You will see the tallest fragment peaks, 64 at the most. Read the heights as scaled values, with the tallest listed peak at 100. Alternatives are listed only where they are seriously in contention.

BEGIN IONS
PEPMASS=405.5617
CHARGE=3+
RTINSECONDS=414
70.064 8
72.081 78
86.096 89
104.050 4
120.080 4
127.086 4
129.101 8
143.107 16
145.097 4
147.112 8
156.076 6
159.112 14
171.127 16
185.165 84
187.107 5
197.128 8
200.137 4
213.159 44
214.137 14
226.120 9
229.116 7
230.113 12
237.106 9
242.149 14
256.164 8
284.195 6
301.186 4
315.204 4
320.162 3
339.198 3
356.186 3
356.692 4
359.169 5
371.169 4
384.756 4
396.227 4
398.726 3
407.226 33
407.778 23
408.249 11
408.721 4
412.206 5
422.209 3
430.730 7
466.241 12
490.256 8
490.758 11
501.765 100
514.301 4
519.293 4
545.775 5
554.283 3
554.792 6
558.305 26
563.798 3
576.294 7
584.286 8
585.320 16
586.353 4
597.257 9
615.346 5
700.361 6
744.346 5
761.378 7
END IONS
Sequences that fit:
#1 VLAAVNAGDKEK (confident, 99%)
PTMs: none
Molecular formula: C52H91N15O18
Monoisotopic mass: 1213.6667 Da
Bonds covered: 7 of 11
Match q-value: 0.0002
Protein match: Small ribosomal subunit protein bS20 (rpsT, G4SWL7)
Stretches of unproven order: N6-A7, G8-E11
Peak assignments: y10++ (501.765), immonium L/I (86.096), a2 (185.165), immonium V (72.081), b2 (213.159), y11++ (558.305), AAV internal (242.149), y9++ (466.241), y1-H2O (129.101), y1 (147.112), LAA internal (256.164), y8++ (430.730), y7 (761.378), y5 (576.294), b3 (284.195), y7-NH3 (744.346), y8-NH3++ (422.209)

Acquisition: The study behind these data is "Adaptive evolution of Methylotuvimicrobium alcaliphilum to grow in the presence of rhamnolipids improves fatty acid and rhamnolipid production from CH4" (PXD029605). Sample source (organism): Methylotuvimicrobium alcaliphilum 20Z. Conditions of this sample: material: cells; medium: Pi medium with methane. Proteins were proteolysed with trypsin. Recorded on 6550 iFunnel Q-TOF LC/MS.